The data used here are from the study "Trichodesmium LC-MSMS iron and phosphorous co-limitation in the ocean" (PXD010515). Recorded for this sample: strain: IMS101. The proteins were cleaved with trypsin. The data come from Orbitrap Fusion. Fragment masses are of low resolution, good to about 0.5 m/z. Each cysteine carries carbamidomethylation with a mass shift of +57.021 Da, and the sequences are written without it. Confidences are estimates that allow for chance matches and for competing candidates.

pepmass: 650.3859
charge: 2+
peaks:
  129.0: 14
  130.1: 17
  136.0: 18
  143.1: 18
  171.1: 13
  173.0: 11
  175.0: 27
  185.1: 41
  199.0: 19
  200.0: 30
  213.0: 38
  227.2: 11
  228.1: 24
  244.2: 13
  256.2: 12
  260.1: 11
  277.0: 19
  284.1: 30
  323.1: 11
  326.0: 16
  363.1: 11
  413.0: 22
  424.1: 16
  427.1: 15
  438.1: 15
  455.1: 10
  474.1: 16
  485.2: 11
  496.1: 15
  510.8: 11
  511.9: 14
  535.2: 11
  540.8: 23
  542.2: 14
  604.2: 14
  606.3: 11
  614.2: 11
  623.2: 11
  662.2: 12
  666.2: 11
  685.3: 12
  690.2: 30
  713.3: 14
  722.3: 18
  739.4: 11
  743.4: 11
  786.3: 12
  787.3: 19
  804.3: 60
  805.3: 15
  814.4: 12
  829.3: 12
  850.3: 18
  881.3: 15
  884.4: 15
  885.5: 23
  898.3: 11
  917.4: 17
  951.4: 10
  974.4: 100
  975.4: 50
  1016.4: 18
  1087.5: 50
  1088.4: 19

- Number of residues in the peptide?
  Peptide length = 12 residues.

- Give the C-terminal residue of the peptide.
  Arginine [R].

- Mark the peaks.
  175.0  y1
185.1  a2
213.0  b2
474.1  y4
690.2  y6
786.3  y7-H2O
787.3  y7-NH3
804.3  y7
805.3  y7 isotope
917.4  y8
974.4  y9
975.4  y9 isotope
1087.5  y10
1088.4  y10 isotope

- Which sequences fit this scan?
  * VLIGINSESIVR (confidence 99%)

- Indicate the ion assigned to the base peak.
  m/z 974.4 corresponds to y9, i.e. the last 9 residues (GINSESIVR), charge 1+.